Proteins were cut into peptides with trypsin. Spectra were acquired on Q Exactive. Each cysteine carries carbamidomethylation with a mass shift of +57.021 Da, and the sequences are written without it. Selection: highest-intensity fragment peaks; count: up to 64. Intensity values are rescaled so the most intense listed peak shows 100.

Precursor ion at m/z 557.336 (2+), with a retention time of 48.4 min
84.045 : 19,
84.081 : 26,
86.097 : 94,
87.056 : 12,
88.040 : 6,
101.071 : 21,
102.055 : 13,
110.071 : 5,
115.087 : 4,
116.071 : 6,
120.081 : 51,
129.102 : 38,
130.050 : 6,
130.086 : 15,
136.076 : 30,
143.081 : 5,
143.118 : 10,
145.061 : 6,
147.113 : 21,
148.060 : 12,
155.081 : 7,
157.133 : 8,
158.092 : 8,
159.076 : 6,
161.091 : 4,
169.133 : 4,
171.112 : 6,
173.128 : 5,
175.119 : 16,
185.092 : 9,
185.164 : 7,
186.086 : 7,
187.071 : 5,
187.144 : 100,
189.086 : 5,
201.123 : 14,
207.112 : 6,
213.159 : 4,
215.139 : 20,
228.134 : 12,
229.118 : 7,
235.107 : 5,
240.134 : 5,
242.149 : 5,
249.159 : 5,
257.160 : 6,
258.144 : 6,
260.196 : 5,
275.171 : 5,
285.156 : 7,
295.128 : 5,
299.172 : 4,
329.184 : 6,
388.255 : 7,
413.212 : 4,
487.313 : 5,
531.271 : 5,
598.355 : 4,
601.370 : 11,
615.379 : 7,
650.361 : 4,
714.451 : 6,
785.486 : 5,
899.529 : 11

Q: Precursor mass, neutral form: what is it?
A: 1112.657 Da, obtained as 2 × (m/z − 1.00728).

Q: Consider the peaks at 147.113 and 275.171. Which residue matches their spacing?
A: The spacing of 128.058 matches glutamine (Q), whose residue mass is 128.059.

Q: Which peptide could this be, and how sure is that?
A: TLNAVQVLQK
Probability correct: 0.99
Also possible: none found

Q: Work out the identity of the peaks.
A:
- 187.14: a2
- 86.10: imm(L/I)
- 129.10: y1-H2O
- 84.08: imm(K-NH3)
- 101.07: imm(Q)
- 147.11: y1
- 215.14: b2
- 84.05: imm(Q-NH3)
- 130.09: y1-NH3
- 87.06: imm(N)
- 899.53: y8
- 388.26: y3
- 285.16: internal NAV
- 615.38: y5
- 257.16: y2-H2O
- 714.45: y6
- 258.14: y2-NH3
- 329.18: b3
- 785.49: y7
- 275.17: y2
- 413.21: internal NAVQ
- 598.36: y5-NH3
- 299.17: internal LNA

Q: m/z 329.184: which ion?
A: You are looking at b3 at m/z 329.184, which corresponds to the first 3 residues (TLN), charge 1+.

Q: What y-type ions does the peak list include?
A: y1, y2, y3, y5, y6, y7 and y8.